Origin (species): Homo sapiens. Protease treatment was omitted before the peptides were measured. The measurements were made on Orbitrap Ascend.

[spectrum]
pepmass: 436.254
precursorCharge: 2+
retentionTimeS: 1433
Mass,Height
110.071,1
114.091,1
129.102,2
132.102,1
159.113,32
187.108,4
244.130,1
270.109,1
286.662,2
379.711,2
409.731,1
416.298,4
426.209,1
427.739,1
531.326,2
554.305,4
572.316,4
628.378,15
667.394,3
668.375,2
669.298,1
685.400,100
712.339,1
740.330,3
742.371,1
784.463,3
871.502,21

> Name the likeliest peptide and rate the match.
SVGPDRKL (99%)

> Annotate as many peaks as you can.
y6 at 685.400, a2 at 159.113, parent at 871.502, y5 at 628.378, y3 at 416.298, b2 at 187.108, y7 at 784.463, y6-H2O at 667.394, y4 at 531.326, y6-NH3 at 668.375, y1-H2O at 114.091, GPDR internal at 426.209, parent-NH3(2+) at 427.739, y1 at 132.102, GPD internal at 270.109, b3 at 244.130

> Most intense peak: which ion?
m/z 685.400: y6, the last 6 residues (GPDRKL), charge 1+.

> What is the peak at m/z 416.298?
Ion y3 is the peak at m/z 416.298: the last 3 residues (RKL), charge 1+.

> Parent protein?
Scaffold attachment factor B1 (SAFB, Q15424), residues 247 to 254; number of other genes with the same peptide: 1.